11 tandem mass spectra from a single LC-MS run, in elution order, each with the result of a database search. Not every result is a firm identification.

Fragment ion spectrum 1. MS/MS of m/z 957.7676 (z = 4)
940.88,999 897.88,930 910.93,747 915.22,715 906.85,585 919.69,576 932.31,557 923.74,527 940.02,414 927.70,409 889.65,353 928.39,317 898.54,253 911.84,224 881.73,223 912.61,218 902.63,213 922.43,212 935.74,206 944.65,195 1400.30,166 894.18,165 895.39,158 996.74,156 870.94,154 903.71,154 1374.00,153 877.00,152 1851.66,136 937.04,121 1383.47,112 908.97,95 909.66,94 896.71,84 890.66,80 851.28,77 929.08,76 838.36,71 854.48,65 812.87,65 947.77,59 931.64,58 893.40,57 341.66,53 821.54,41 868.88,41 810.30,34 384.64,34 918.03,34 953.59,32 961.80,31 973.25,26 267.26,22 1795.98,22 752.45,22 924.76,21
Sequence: unidentified

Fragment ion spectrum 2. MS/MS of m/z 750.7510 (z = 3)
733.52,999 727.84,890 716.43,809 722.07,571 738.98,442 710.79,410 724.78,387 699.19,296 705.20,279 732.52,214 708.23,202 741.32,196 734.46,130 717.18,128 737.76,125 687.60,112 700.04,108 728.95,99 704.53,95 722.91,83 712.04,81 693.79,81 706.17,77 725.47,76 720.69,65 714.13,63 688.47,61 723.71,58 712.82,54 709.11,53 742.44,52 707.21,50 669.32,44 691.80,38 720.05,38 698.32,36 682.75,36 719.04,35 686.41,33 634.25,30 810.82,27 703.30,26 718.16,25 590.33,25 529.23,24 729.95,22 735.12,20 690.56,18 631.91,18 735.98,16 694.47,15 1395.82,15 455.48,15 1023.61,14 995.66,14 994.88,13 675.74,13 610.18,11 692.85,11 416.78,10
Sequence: no confident match

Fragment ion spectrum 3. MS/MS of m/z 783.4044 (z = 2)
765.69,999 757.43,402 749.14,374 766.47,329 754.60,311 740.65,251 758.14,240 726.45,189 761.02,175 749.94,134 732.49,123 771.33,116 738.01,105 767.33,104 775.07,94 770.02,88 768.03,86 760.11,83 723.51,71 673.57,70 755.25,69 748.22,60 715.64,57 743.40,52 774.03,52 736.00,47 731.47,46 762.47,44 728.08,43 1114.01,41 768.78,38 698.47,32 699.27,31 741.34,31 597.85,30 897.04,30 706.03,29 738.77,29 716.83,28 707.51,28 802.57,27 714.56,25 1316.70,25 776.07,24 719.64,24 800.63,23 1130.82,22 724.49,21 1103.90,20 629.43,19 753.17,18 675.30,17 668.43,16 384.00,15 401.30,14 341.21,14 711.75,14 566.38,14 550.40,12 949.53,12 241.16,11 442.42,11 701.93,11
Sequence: unassigned

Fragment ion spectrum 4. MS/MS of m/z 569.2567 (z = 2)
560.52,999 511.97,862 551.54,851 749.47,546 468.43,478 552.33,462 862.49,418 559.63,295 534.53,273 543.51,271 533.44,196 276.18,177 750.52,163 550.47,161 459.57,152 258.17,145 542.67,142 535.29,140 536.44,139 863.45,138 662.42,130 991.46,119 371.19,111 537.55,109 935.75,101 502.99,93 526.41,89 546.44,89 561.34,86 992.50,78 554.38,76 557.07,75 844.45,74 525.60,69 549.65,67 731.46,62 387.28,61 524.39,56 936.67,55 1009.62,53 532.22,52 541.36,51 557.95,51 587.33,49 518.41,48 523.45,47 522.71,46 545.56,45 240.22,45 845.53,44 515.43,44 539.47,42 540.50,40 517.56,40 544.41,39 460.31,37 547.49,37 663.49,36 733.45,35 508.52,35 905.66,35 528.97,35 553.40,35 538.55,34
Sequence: DSWSEKEEK
Est. probability: 0.99
Modified residues: none | Source protein: DUF4132 domain-containing protein (SAMN02745229_02635, A0A1M5ZTS7) | Species: Butyrivibrio fibrisolvens | Residues the ladder does not order: none
Fragment assignments: 560.52 -> p-H2O(2+); 511.97 -> y8(2+); 749.47 -> y6; 468.43 -> y7(2+); 862.49 -> b7; 533.44 -> y4; 276.18 -> y2; 750.52 -> y6 iso1; 258.17 -> y2-H2O or y4-H2O(2+); 863.45 -> b7 iso1; 662.42 -> y5; 991.46 -> b8; 371.19 -> b3-H2O; 502.99 -> y8-H2O(2+); 992.50 -> b8 iso1; 844.45 -> b7-H2O; 731.46 -> y6-H2O; 387.28 -> y3-H2O; 587.33 -> b5-H2O; 515.43 -> y4-H2O; 663.49 -> y5 iso1; 733.45 -> b6

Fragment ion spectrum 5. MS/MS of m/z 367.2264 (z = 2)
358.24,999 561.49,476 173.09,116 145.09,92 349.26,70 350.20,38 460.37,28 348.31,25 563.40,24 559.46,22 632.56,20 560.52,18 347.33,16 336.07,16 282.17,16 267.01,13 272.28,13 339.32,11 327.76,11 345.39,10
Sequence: TATITVK
Est. probability: 0.75
Close rivals: anything else, probability 0.25
Fragment assignments: 358.24 -> p-H2O(2+); 561.49 -> y5; 173.09 -> b2; 145.09 -> a2; 559.46 -> a6; 632.56 -> y6; 347.33 -> y3

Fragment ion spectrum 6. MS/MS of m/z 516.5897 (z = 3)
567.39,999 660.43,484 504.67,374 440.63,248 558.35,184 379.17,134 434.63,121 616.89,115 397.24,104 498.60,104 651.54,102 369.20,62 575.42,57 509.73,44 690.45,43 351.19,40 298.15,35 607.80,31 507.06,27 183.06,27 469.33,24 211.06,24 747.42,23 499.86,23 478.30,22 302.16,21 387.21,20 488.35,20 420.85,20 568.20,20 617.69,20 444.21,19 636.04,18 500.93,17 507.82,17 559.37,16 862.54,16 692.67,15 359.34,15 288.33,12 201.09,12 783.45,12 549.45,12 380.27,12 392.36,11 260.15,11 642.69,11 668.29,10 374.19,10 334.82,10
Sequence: EVSVDRDGDSEVLK
Est. probability: 0.99
Modified residues: none | Source protein: Ig-like domain (Group 3) (SAMN02745229_03264, A0A1M6C3D4) | Species: Butyrivibrio fibrisolvens | Residues the ladder does not order: E1-V2, R6-D7, E11-K14
Fragment assignments: 567.39 -> y10(2+); 660.43 -> y12(2+); 440.63 -> y12(3+); 558.35 -> y5-NH3 or y10-H2O(2+); 434.63 -> y12-H2O(3+); 616.89 -> y11(2+); 397.24 -> b4-H2O; 651.54 -> y12-H2O(2+); 575.42 -> y5; 509.73 -> y9(2+); 690.45 -> y6; 298.15 -> b3-H2O; 747.42 -> y7; 478.30 -> b9-H2O(2+); 488.35 -> y4; 420.85 -> b8-H2O(2+)

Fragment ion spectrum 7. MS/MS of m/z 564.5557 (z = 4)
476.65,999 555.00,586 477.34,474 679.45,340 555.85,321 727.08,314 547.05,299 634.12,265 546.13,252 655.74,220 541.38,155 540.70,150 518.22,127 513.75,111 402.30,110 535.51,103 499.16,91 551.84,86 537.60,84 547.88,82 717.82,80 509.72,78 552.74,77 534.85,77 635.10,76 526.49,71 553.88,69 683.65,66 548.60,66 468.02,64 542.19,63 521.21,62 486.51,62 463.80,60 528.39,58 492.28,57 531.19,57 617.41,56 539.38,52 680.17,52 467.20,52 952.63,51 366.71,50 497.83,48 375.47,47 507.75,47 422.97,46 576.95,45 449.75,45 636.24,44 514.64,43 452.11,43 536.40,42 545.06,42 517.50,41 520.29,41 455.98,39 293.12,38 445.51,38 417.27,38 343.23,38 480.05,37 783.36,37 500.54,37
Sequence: APHVTEPASVNTGIKPEPSVPK
Est. probability: 0.75
Close rivals: anything else, probability 0.25
Fragment assignments: 727.08 -> y14(2+); 634.12 -> y12(2+); 541.38 -> y16(3+); 402.30 -> b8(2+); 717.82 -> y14-H2O(2+); 343.23 -> y3

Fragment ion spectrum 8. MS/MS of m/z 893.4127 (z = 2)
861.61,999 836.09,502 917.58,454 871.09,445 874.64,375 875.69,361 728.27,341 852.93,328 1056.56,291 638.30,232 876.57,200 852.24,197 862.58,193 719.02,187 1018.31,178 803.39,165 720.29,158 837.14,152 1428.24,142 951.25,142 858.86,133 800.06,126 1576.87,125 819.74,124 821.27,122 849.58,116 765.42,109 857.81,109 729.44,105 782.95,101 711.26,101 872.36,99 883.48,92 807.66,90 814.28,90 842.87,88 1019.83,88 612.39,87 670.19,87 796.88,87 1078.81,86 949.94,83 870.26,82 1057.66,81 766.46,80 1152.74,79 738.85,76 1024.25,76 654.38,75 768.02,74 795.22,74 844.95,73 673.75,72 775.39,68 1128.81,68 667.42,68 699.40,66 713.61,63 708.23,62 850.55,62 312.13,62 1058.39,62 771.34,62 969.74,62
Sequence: not identified

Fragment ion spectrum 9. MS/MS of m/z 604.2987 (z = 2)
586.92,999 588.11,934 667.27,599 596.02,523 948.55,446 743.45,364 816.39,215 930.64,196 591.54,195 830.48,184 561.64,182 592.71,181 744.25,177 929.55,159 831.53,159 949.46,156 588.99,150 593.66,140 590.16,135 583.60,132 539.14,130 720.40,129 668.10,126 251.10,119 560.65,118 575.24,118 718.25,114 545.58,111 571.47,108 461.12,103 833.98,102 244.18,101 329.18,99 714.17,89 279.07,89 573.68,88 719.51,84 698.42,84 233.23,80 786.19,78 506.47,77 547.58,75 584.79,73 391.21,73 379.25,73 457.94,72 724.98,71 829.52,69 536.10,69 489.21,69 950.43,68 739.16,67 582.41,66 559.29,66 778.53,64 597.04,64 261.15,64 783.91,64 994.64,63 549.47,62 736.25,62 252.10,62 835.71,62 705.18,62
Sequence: no peptide assigned

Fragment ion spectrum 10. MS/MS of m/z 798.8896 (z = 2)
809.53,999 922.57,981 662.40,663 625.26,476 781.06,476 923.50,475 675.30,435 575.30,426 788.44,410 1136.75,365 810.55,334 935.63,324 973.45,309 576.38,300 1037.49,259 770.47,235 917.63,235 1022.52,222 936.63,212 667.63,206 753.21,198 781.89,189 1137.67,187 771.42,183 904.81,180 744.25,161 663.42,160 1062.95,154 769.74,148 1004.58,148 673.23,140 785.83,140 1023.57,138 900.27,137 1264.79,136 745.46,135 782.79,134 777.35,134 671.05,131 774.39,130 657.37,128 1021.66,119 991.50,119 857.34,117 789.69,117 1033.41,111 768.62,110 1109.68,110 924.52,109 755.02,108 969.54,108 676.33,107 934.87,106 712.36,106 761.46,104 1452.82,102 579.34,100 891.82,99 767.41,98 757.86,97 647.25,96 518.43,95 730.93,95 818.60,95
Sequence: GGSMQDVIFSGTELR
Est. probability: 0.99
Modified residues: none | Source protein: Chromosome partition protein Smc (smc, A0A1M5TAB2) | Species: Butyrivibrio fibrisolvens | Residues the ladder does not order: G1-M4, T12-R15
Fragment assignments: 809.53 -> y7; 922.57 -> y8; 662.40 -> y6; 923.50 -> y8 iso1; 675.30 -> b7; 575.30 -> y5; 788.44 -> b8; 1136.75 -> y10; 810.55 -> y7 iso1; 935.63 -> b9; 770.47 -> y14(2+) or b8-H2O; 1022.52 -> b10; 936.63 -> b9 iso1; 1137.67 -> y10 iso1; 663.42 -> y6 iso1; 1004.58 -> y9-NH3 or b10-H2O; 1023.57 -> b10 iso1; 1264.79 -> y11; 657.37 -> b7-H2O; 1021.66 -> y9; 676.33 -> b7 iso1; 518.43 -> y4

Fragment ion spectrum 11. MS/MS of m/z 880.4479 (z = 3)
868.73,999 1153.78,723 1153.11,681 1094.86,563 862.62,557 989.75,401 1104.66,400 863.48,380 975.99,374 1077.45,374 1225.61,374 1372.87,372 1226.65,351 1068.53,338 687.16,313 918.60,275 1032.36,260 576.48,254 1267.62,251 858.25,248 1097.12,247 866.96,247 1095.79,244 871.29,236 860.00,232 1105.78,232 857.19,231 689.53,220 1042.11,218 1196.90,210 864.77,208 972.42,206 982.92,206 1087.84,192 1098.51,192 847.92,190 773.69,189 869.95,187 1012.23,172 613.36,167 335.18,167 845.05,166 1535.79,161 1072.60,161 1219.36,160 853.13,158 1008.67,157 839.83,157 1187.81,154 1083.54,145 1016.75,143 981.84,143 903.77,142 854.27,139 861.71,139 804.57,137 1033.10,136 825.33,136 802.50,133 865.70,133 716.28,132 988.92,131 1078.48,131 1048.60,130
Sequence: IAGNLGLDNLIMFYDANDIQLSTK
Est. probability: 0.99
Modified residues: none | Residues the ladder does not order: I1-N9, Q20-L21, T23-K24
Fragment assignments: 868.73 -> b9; 1153.11 -> b21(2+); 1094.86 -> b11; 989.75 -> y9; 1104.66 -> y10; 975.99 -> b18(2+); 1225.61 -> b12; 1372.87 -> b13; 1226.65 -> b12 iso1; 687.16 -> b13(2+); 918.60 -> y8; 576.48 -> y5; 1267.62 -> y11; 1095.79 -> b11 iso1; 1105.78 -> y10 iso1; 689.53 -> y6; 1196.90 -> b22(2+); 773.69 -> y13(2+); 613.36 -> b12(2+); 335.18 -> y3; 1535.79 -> b14; 1219.36 -> y22-H2O(2+); 1187.81 -> b22-H2O(2+); 981.84 -> b10; 861.71 -> b16(2+); 804.57 -> y7

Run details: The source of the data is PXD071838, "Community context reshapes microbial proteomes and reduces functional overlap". The peptides result from digestion with trypsin. The peptide ions were fragmented by CID. Low-resolution MS/MS; allow 0.5 m/z on fragment masses.